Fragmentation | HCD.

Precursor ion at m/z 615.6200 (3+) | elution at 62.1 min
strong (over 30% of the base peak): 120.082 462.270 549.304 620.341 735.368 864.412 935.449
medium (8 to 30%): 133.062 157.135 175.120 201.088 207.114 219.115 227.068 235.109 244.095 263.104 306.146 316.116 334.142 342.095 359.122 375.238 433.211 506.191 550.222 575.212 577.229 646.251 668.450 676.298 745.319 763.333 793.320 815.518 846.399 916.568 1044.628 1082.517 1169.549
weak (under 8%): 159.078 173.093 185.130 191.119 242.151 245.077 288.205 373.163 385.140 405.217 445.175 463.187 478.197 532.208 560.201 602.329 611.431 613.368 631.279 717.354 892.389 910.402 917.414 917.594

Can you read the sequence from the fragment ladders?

At charge 3+, a precursor m/z of 615.6200 gives a neutral mass of 1843.838 Da.

y ions, from the C-terminus, starting at water plus a proton (19.018):
y1 175.120: +156.102 = R
y2 288.205: +113.085 = L/I
y3 375.238: +87.033 = S
y4 462.270: +87.032 = S
y5 549.304: +87.034 = S
y6 620.341: +71.037 = A
y7 735.368: +115.027 = D
y8 864.412: +129.044 = E
y9 935.449: +71.037 = A
y10 1082.517: +147.068 = F
y11 1169.549: +87.032 = S
The gap from the last y ion to the whole peptide (MH+) is 675.30, which corresponds to a stretch of undetermined residues

b series, N-terminal residue first, counted from a proton (1.007):
b2 244.095: +243.088 = a gap (could be D + Q, or E + N, or G + W, in either order)
b3 359.122: +115.027 = D
b4 506.191: +147.069 = F
b5 577.229: +71.038 = A
b6 676.298: +99.069 = V
b7 763.333: +87.035 = S
b8 910.402: +147.069 = F

Together the steps give {243.088}DFAVSFAEDASSSLR, with each open stretch written as its mass. Each L may be isoleucine.

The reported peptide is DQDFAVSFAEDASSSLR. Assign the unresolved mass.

The gap of 243.088 is DQ, calculated 243.086.
Total: 1843.822 Da calculated, 1843.838 Da from the precursor.

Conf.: 99%
Annotated peaks: {"y7": 735.368, "y5": 549.304, "imm F": 120.082, "y8": 864.412, "y6": 620.341, "y9": 935.449, "y4": 462.270, "b3": 359.122, "b5": 577.229, "b2": 244.095, "internal DFA": 334.142, "internal SF": 235.109, "internal SF-CO": 207.114, "b6": 676.298, "internal AE": 201.088, "b7-H2O": 745.319, "y1": 175.120, "internal AED": 316.116, "y3": 375.238, "y8-H2O": 846.399, "b2-NH3": 227.068, "internal FA": 219.115, "b7": 763.333, "internal DF": 263.104, "internal SFA": 306.146, "y11": 1169.549, "b4": 506.191, "internal DFAV": 433.211, "y10": 1082.517, "b3-NH3": 342.095, "internal AE-CO": 173.093, "b5-NH3": 560.201, "y2": 288.205, "y7-H2O": 717.354, "internal FA-CO": 191.119, "b8-H2O": 892.389, "internal ED": 245.077, "b8": 910.402, "internal AS": 159.078, "y6-H2O": 602.329, "a4": 478.197, "internal FAVS": 405.217, "internal FAED": 463.187}